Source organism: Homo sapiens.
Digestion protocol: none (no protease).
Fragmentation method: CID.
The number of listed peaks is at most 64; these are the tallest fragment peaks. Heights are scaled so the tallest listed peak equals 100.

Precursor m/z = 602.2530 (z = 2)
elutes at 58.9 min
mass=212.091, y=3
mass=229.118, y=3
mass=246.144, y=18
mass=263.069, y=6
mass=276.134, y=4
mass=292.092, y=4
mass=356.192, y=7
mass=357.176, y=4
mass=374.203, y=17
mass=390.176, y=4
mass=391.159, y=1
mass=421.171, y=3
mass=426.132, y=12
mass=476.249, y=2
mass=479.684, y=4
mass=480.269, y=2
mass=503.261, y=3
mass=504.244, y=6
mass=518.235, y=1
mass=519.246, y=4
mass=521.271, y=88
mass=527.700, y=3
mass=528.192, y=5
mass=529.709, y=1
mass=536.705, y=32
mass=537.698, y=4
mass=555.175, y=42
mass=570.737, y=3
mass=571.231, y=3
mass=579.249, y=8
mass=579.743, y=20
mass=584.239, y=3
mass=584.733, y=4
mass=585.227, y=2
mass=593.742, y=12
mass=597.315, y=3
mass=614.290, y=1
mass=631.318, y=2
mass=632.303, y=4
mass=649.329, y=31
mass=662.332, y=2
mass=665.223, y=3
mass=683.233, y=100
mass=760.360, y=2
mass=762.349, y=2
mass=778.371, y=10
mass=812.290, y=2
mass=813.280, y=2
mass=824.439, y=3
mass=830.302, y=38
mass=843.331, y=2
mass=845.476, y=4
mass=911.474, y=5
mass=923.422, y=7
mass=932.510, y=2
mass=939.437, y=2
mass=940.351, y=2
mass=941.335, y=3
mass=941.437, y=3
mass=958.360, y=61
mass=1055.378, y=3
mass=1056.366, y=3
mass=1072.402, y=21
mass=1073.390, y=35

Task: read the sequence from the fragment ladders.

At charge 2+, a precursor m/z of 602.2530 gives a neutral mass of 1202.491 Da.

y-ion ladder, read starting at the C-terminus, from H2O plus a proton (19.018):
y2 246.144: +227.126 = a gap consistent with A + R, or L/I + N, or Q + V
y3 374.203: +128.059 = Q
y4 521.271: +147.068 = F
y5 649.329: +128.058 = Q
y6 778.371: +129.042 = E
y7 941.437: +163.066 = Y
End of the y ladder to MH+: 262.06 = a gap consistent with D + M(+15.99), or M + M

b ladder from the N-terminus, baseline proton = 1.007:
b2 263.069: +262.062 = a gap consistent with D + M(+15.99), or M + M
b3 426.132: +163.063 = Y
b4 555.175: +129.043 = E
b5 683.233: +128.058 = Q
b6 830.302: +147.069 = F
b7 958.360: +128.058 = Q
b8 1072.402: +114.042 = N
Final b -> MH+ less water: 113.09 = L/I

Combined: [gap 262.062]YEQFQNL. These steps give only the mass of each gap. L = Leu or Ile.

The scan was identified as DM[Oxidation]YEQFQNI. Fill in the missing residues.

262.062: DM[Oxidation], 262.062 by calculation
The whole peptide comes to 1202.491 Da, against 1202.491 measured.

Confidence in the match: 99%
Peaks accounted for: 246.144 is y2+; 374.203 is y3+; 521.271 is y4+; 649.329 is y5+; 778.371 is y6+; 941.437 is y7+; 263.069 is b2+; 426.132 is b3+; 555.175 is b4+; 683.233 is b5+; 830.302 is b6+; 958.360 is b7+; 1072.402 is b8+; 229.118 is y2-NH3+; 356.192 is y3-H2O+; 357.176 is y3-NH3+; 503.261 is y4-H2O+; 504.244 is y4-NH3+; 632.303 is y5-NH3+; 760.360 is y6-H2O+; 923.422 is y7-H2O+; 665.223 is b5-H2O+; 812.290 is b6-H2O+; 813.280 is b6-NH3+; 940.351 is b7-H2O+; 941.335 is b7-NH3+; 1055.378 is b8-NH3+; 593.742 is p-NH3++; 276.134 is internal-QF; 390.176 is internal-FQN; 421.171 is internal-YEQ; 518.235 is internal-QFQN